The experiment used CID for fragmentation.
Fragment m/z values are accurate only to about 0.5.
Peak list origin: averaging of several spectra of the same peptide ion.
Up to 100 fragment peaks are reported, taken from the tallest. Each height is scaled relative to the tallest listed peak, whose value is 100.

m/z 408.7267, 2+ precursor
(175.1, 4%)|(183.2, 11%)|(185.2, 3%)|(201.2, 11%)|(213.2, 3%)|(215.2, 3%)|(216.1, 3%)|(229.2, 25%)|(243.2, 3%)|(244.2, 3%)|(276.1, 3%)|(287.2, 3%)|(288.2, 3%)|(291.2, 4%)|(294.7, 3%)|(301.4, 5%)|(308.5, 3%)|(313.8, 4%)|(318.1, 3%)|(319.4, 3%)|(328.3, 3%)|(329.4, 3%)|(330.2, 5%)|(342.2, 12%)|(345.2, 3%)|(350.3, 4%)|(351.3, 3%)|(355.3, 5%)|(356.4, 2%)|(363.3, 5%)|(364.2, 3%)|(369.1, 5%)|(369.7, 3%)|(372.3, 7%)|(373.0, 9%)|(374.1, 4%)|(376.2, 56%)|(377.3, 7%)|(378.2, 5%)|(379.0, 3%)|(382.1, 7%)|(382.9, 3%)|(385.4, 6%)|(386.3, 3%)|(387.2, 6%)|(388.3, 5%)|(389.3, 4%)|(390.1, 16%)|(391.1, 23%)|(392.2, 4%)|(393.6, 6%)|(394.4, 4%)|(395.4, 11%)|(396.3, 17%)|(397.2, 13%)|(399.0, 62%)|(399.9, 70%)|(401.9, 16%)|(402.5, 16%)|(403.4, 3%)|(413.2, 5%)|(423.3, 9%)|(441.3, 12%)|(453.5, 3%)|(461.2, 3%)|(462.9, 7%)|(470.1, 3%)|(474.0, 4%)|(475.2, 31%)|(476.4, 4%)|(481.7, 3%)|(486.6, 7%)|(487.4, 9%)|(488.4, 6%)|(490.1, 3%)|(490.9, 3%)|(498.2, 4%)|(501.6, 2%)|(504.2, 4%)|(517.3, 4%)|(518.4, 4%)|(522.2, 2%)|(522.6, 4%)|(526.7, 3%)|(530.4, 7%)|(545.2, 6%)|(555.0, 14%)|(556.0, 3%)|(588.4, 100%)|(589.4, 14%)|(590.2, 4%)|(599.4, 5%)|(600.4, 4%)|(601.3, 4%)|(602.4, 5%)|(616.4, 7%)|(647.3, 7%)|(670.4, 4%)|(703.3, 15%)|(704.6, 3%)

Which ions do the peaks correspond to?
376.2 (y4), 475.2 (y5 +V), 588.4 (y6 +L), 703.3 (y7 +D), 229.2 (b2 +LD), 342.2 (b3 +L), 441.3 (b4 +V), 498.2 (b5 +G), 670.4 (b7 +GD), 423.3 (b4-H2O), 201.2 (a2), 399.9 (parent-H2O 2+), 377.3 (y4 isotope), 476.4 (y5 isotope), 589.4 (y6 isotope)

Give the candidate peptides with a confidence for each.
LDLVGGDK (0.99)